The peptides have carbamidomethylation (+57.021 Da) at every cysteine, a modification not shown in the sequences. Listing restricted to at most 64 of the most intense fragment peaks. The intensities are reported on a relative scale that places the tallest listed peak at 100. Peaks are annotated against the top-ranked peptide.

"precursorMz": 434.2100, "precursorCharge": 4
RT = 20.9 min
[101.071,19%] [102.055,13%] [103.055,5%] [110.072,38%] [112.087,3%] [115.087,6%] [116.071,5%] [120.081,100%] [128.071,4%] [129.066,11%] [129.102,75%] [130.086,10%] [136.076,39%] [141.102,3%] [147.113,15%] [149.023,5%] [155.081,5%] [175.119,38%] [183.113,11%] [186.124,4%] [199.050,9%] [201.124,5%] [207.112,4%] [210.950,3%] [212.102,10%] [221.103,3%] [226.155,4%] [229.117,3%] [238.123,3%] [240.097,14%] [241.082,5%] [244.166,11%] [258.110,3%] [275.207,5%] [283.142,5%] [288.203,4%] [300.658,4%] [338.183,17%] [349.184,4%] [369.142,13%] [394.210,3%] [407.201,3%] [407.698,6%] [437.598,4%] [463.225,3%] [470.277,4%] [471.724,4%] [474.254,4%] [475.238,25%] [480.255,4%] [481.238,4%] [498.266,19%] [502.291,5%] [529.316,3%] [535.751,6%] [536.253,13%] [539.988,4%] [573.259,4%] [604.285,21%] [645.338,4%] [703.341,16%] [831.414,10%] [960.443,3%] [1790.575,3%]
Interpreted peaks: 175.119: y1 +R; 338.183: y2 +Y; 475.238: y3 +H; 238.123: y3^2+; 604.285: y4 +E; 703.341: y5 +V; 831.414: y6 +Q; 960.443: y7 +E; 226.155: b2 +KP; 498.266: b5 +GQS; 645.338: b6 +F; 407.201: y6-H2O^2+; 407.698: y6-NH3^2+; 471.724: y7-H2O^2+; 536.253: y8-H2O^2+; 394.210: b4-NH3; 480.255: b5-H2O; 481.238: b5-NH3; 155.081: internal PG; 201.124: internal VE-CO; 229.117: internal VE; 240.097: internal EQ-H2O; 258.110: internal EQ; 101.071: imm Q; 102.055: imm E; 110.072: imm H; 112.087: imm R-NH3; 120.081: imm F; 136.076: imm Y
ID: KPGQSFQ[+0.9840]EQVEHYR, 0.85; else KPGQSFQEQVEHYR as its M+1 isotope, 0.10
Deamidation and a 13C precursor both add about 1 Da.
PTMs: deamidation on Q7
Calculated mass: 1732.8169 Da
Species: Homo sapiens
Measured neutral mass: 1732.811 Da

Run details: Sample species: Homo sapiens. Sample details: material: primary fibroblasts; treatment: untreated control; extract: nuclear protein fraction; method: LC-MS/MS Q Exactive, data-dependent, label-free. Protease: trypsin. The data were collected using HCD fragmentation.